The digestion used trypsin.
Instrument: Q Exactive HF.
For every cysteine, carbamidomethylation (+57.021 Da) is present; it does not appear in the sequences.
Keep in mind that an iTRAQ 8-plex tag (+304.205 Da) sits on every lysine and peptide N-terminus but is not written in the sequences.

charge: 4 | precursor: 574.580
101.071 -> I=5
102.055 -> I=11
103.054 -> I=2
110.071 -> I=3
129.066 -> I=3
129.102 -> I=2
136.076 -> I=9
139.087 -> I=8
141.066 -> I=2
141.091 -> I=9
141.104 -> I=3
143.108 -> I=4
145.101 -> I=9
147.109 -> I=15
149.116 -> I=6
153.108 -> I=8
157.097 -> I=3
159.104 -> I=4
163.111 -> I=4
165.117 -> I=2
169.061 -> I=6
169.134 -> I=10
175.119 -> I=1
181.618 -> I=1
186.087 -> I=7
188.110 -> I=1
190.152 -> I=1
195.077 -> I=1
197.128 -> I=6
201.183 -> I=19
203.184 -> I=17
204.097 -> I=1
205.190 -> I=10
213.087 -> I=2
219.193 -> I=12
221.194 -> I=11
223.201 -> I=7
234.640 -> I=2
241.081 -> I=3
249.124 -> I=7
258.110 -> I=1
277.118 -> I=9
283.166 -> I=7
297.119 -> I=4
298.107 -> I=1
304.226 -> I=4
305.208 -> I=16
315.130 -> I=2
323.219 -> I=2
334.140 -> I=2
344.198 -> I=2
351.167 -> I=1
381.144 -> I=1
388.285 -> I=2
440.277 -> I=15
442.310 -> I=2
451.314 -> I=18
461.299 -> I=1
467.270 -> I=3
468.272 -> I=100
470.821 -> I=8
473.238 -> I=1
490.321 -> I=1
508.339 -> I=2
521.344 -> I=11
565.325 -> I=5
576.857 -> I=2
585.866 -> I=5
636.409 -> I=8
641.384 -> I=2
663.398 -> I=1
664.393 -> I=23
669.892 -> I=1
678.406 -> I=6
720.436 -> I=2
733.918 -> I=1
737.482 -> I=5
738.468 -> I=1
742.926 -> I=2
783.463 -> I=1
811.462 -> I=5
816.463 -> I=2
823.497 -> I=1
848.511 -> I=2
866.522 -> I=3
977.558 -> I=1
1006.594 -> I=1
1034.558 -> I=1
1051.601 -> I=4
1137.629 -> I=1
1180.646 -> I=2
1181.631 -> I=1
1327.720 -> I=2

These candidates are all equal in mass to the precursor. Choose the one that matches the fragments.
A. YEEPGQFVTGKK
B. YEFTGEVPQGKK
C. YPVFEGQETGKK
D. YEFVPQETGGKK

Option: C; peptide: YPVFEGQETGKK. Tally of matched b and y ions: 5 for A, 4 for B, 12 for C and 5 for D.

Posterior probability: 0.99
Matched peaks:
451.31 → y1
442.31 → y2++
470.82 → y3++
521.34 → y4++
585.87 → y5++
678.41 → y7++
742.93 → y8++
816.46 → y9++
468.27 → b1
565.33 → b2
664.39 → b3
811.46 → b4
576.86 → y5-H2O++
641.38 → y6-NH3++
669.89 → y7-NH3++
733.92 → y8-H2O++
440.28 → a1
783.46 → a4
169.13 → internal PV-CO
186.09 → internal GQ
197.13 → internal PV
249.12 → internal FE-CO
277.12 → internal FE
297.12 → internal EGQ-H2O
315.13 → internal EGQ
334.14 → internal FEG
473.24 → internal PVFE
101.07 → Imm-Q
102.06 → Imm-E
136.08 → Imm-Y
305.21 → tag ion